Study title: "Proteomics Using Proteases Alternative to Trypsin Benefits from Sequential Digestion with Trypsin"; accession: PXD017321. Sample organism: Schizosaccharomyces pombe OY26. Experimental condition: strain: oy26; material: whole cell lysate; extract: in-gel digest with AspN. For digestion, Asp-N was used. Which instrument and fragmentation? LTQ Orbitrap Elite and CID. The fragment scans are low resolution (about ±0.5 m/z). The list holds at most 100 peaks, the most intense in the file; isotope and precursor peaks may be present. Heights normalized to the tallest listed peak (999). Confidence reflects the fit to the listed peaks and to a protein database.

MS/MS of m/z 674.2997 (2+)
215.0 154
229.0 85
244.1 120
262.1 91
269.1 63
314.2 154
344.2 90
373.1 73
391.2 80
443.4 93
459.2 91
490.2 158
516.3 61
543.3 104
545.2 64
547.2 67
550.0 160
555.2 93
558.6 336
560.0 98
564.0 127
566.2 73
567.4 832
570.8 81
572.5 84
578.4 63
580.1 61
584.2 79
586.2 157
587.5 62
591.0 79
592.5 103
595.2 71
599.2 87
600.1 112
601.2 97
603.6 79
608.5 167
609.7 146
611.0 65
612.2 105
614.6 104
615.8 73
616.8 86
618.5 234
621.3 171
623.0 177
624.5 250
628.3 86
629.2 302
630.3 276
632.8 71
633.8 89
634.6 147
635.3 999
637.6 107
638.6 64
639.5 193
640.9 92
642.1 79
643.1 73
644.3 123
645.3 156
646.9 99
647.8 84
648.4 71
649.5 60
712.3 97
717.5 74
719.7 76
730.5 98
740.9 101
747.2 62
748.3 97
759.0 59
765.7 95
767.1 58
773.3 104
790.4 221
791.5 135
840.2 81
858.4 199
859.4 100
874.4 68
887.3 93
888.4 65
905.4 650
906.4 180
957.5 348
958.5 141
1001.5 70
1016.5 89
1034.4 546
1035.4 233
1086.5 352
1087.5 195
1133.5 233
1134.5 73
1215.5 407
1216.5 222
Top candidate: DVVEDDGKVEEN (99%)
Calculated mass: 1346.5838 Da
Precursor error: +0.8 ppm
Explained intensity: 43%
Precursor neutral mass: 1346.585 Da
Stretches of unproven order: D6-K8
Matched peaks:
y2 262.1
y3 391.2
y4 490.2
y7 790.4
y8 905.4
y9 1034.4
y10 1133.5
y10^2 567.4
y11^2 616.8
b2 215.0
b3 314.2
b8 858.4
b9 957.5
b10 1086.5
b11 1215.5
y2-H2O 244.1
y3-H2O 373.1
y7-NH3 773.3
y8-H2O 887.3
b7-H2O 712.3
a6 645.3
y7 iso1 791.5
b8 iso1 859.4
y8 iso1 906.4
b9 iso1 958.5
y9 iso1 1035.4
b10 iso1 1087.5
y10 iso1 1134.5
b11 iso1 1216.5